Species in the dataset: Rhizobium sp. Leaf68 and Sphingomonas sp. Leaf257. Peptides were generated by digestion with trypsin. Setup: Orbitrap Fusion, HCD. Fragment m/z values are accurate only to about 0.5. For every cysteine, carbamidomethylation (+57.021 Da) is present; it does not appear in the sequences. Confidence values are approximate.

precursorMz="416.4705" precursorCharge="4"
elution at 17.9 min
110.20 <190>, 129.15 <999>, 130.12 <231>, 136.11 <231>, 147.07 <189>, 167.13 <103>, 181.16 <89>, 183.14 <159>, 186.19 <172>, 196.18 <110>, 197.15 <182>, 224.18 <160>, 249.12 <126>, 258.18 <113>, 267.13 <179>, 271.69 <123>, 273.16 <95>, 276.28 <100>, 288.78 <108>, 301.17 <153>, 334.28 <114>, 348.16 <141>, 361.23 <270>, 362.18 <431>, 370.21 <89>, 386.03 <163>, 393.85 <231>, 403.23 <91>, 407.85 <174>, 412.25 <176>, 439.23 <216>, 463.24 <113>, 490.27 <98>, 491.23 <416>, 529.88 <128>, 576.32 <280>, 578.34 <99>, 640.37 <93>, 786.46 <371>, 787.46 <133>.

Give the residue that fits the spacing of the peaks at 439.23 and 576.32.
The two peaks differ by 137.09; this matches histidine (H), residue mass 137.06.

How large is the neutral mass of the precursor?
That works out to 1661.853 Da: (m/z − 1.00728) × 4.

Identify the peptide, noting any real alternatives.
{"QIHEPSGKPIHYEK": "99%"}

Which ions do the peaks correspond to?
Imm-H	110.20
y1-H2O	129.15
Imm-Y	136.11
y1	147.07
b2-H2O	224.18
y2-H2O	258.18
y2	276.28
y4²⁺	288.78
b3-H2O	361.23
b3-NH3	362.18
y6²⁺	393.85
precursor-H2O⁴⁺	412.25
y3	439.23
b4-H2O	490.27
b4-NH3	491.23
y9²⁺	529.88
y4	576.32
y10²⁺	578.34
y6	786.46
y6 M+1	787.46

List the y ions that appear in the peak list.
y1, y2, y3, y4, y6, y9 and y10.

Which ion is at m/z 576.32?
Peak m/z 576.32 -> y4: the last 4 residues (HYEK), charge 1+.

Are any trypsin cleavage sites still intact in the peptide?
None were missed.

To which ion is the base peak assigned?
The ion y1-H2O accounts for m/z 129.15: the last residue (K), charge 1+ after loss of water.